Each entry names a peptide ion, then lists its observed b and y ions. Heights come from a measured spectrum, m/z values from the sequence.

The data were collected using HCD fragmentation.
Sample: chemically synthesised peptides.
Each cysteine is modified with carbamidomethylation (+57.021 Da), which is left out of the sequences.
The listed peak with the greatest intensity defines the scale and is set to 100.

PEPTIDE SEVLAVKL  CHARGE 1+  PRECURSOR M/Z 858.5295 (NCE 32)
• (217.082, 33.0) b2+
• (260.197, 42.0) y2+
• (316.150, 92.0) b3+
• (359.265, 22.0) y3+
• (429.234, 50.0) b4+
• (430.302, 22.0) y4+
• (500.271, 100.0) b5+
• (543.386, 7.0) y5+
• (599.340, 18.0) b6+
• (642.455, 8.0) y6+

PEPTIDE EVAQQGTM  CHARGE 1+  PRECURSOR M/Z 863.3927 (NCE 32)
• (150.058, 38.7) y1+
• (229.118, 95.2) b2+
• (251.106, 38.7) y2+
• (300.155, 69.3) b3+
• (308.127, 17.7) y3+
• (428.214, 62.9) b4+
• (436.186, 100.0) y4+
• (556.273, 45.2) b5+
• (564.245, 33.9) y5+
• (613.294, 19.4) b6+
• (635.282, 17.7) y6+

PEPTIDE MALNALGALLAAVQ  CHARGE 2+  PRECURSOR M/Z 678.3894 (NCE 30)
• (147.076, 100.0) y1+
• (203.085, 14.0) b2+
• (246.145, 32.0) y2+
• (316.169, 8.0) b3+
• (317.182, 5.0) y3+
• (501.249, 11.0) b5+
• (742.392, 17.0) b8+
• (855.476, 41.0) b9+
• (968.560, 16.0) b10+
• (1039.597, 14.0) b11+
• (1040.610, 6.0) y11+
• (1110.634, 13.0) b12+

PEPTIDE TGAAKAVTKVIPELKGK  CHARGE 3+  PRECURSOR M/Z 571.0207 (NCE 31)
• (147.113, 3.8) y1+
• (159.076, 12.8) b2+
• (204.134, 9.0) y2+
• (230.114, 12.8) b3+
• (301.151, 5.1) b4+
• (332.229, 5.1) y3+
• (336.208, 23.1) y6++
• (392.750, 6.4) y7++
• (414.751, 9.0) b9++
• (429.246, 2.6) b5+
• (445.313, 9.0) y4+
• (464.285, 34.6) b10++
• (500.283, 3.8) b6+
• (506.332, 1.3) y9++
• (520.827, 29.5) b11++
• (574.356, 3.8) y5+
• (599.351, 11.5) b7+
• (633.874, 2.6) b13++
• (641.908, 6.4) y12++
• (671.409, 100.0) y6+
• (690.417, 1.3) b14++
• (700.399, 11.5) b8+
• (705.956, 5.1) y13++
• (741.474, 5.1) y14++
• (754.464, 2.6) b15++
• (776.993, 3.8) y15++
• (782.975, 1.3) b16++
• (784.493, 17.9) y7+
• (805.504, 2.6) y16++
• (828.494, 7.7) b9+
• (883.561, 7.7) y8+
• (927.562, 6.4) b10+
• (1040.646, 3.8) b11+

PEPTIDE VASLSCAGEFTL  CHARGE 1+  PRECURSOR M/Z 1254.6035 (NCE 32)
• (171.113, 49.5) b2+
• (233.150, 24.2) y2+
• (258.145, 100.0) b3+
• (371.229, 22.1) b4+
• (458.261, 31.6) b5+
• (637.319, 16.8) y6+
• (689.329, 28.4) b7+
• (746.350, 27.4) b8+
• (797.350, 12.6) y7+
• (875.393, 46.3) b9+
• (884.382, 7.4) y8+
• (1022.461, 10.5) b10+

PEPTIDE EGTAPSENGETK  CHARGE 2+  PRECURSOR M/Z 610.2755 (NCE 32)
• (147.113, 1.0) y1+
• (187.071, 4.0) b2+
• (248.160, 5.0) y2+
• (288.119, 15.0) b3+
• (359.156, 2.0) b4+
• (431.201, 43.0) y8++
• (434.225, 3.0) y4+
• (466.720, 5.0) y9++
• (548.267, 6.0) y5+
• (677.310, 6.0) y6+
• (764.342, 14.0) y7+
• (861.395, 100.0) y8+
• (932.432, 10.0) y9+
• (1033.480, 2.0) y10+

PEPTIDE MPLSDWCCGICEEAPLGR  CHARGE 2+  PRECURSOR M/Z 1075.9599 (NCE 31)
• (175.119, 11.0) y1+
• (229.101, 22.0) b2+
• (232.140, 21.0) y2+
• (342.185, 61.0) b3+
• (345.224, 5.0) y3+
• (429.217, 15.0) b4+
• (442.277, 100.0) y4+
• (513.314, 51.0) y5+
• (544.244, 31.0) b5+
• (642.357, 20.0) y6+
• (711.302, 1.0) y12++
• (730.323, 8.0) b6+
• (771.400, 15.0) y7+
• (804.342, 2.0) y13++
• (890.354, 6.0) b7+
• (905.371, 2.0) y15++
• (931.430, 50.0) y8+
• (1010.440, 25.0) y17++
• (1044.514, 9.0) y9+
• (1050.384, 3.0) b8+
• (1101.536, 32.0) y10+
• (1107.406, 3.0) b9+
• (1220.490, 6.0) b10+
• (1261.566, 36.0) y11+
• (1421.597, 42.0) y12+
• (1509.563, 1.0) b12+
• (1607.676, 25.0) y13+
• (1638.606, 2.0) b13+
• (1709.643, 2.0) b14+
• (1722.703, 14.0) y14+
• (1809.735, 19.0) y15+
• (1922.819, 6.0) y16+

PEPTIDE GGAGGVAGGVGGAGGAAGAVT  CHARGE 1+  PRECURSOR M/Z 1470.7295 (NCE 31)
• (399.199, 95.0) b6+
• (470.236, 70.0) b7+
• (527.257, 38.0) b8+
• (584.279, 70.0) b9+
• (683.347, 100.0) b10+
• (740.369, 50.0) b11+
• (788.390, 79.0) y11+
• (797.390, 45.0) b12+
• (868.427, 72.0) b13+
• (944.480, 47.0) y13+
• (1001.501, 70.0) y14+
• (1053.507, 61.0) b16+
• (1124.544, 72.0) b17+
• (1181.566, 30.0) b18+
• (1252.603, 52.0) b19+
• (1351.671, 70.0) b20+

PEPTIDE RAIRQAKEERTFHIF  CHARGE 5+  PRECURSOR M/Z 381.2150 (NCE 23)
• (166.086, 37.0) y1+
• (249.169, 2.0) b4++
• (279.170, 8.0) y2+
• (313.198, 3.0) b5++
• (318.526, 2.0) b8+++
• (348.717, 7.0) b6++
• (412.764, 4.0) b7++
• (447.257, 2.0) b11+++
• (475.248, 2.0) y7++
• (477.286, 3.0) b8++
• (496.279, 14.0) b12+++
• (539.769, 4.0) y8++
• (541.966, 100.0) b13+++